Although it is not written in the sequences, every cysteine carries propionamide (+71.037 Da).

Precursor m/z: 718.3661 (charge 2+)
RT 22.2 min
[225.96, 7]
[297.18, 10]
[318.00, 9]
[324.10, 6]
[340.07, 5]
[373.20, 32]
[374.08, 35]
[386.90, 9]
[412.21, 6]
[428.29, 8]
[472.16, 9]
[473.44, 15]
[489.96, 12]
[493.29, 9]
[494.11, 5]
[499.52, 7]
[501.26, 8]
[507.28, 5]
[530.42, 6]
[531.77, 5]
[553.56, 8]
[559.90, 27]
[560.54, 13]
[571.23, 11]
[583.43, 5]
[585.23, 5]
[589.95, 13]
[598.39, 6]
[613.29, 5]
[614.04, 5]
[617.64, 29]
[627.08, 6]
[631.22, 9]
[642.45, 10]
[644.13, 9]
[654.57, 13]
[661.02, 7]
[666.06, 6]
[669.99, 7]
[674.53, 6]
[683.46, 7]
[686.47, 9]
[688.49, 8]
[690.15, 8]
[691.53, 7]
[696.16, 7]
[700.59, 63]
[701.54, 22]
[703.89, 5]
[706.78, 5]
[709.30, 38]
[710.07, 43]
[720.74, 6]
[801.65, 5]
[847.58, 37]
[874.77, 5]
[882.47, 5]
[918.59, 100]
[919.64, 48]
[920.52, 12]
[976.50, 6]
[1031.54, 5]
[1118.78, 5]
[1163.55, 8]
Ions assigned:
473.44 → y4
530.42 → y5
847.58 → y8
918.59 → y9
1118.78 → y11
559.90 → y11++
617.64 → y12++
644.13 → y13-H2O++
501.26 → b5-NH3
571.23 → b6-H2O
709.30 → prec-H2O++
919.64 → y9 13C
Candidate sequences:
* MADSIAESTGAVKR [99%]
Chemical formula: C58H102N18O22S; Precursor error: +2.8 ppm; Bonds covered: 6 of 13; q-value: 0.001; Source protein: Zinc ABC transporter substrate-binding protein (CPZ25_015310, A0A4P9CAK8); Residues: 280-293

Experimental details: Sampled organism(s): Eubacterium maltosivorans. Cells harvested at late exponential phase; in-stage-tip preparation with DTT reduction, acrylamide alkylation, on-tip trypsin digestion on C18 membranes; nanoLC-MS/MS on an LTQ-Orbitrap XL. Recorded for this sample: material: cells; time: late exponential phase. Digestion of the proteins employed trypsin. Fragmentation | CID. Fragments were measured at unit resolution, so match them within 0.5 m/z.